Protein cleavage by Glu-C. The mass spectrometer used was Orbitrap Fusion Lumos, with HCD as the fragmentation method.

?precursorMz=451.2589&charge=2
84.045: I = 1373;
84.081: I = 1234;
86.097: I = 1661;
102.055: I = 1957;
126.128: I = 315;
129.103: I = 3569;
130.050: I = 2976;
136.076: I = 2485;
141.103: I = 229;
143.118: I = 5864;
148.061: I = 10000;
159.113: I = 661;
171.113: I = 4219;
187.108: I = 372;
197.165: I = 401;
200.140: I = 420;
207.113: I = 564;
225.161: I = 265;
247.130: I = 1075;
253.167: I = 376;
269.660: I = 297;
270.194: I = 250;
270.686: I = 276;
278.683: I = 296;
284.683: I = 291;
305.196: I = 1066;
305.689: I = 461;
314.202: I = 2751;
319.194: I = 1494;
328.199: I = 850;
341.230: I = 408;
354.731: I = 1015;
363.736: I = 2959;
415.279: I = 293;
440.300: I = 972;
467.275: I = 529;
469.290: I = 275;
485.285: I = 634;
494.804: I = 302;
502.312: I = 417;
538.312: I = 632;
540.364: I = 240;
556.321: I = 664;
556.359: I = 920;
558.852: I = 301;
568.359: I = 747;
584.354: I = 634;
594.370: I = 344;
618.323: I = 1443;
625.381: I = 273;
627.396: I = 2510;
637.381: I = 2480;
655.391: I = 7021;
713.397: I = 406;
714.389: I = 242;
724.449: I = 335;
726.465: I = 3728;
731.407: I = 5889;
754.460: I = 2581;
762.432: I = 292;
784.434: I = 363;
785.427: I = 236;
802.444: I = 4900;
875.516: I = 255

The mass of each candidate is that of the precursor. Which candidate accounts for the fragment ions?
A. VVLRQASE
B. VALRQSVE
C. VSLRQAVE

Option B.

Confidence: 0.99
Peak identities:
- 84.05: E-H2O immonium
- 86.10: L/I immonium
- 102.06: E immonium
- 130.05: y1-H2O
- 143.12: a2
- 148.06: y1
- 159.11: SV-CO internal
- 171.11: b2
- 187.11: SV internal
- 247.13: y2
- 270.19: LR internal
- 284.68: b5²⁺
- 319.19: b6-H2O²⁺
- 328.20: b6²⁺
- 341.23: ALR internal
- 440.30: b4
- 469.29: ALRQ internal
- 485.29: LRQS internal
- 540.36: a5
- 568.36: b5
- 618.32: y5
- 627.40: a6
- 637.38: b6-H2O
- 655.39: b6
- 713.40: y6-H2O
- 726.47: a7
- 731.41: y6
- 754.46: b7
- 784.43: y7-H2O
- 802.44: y7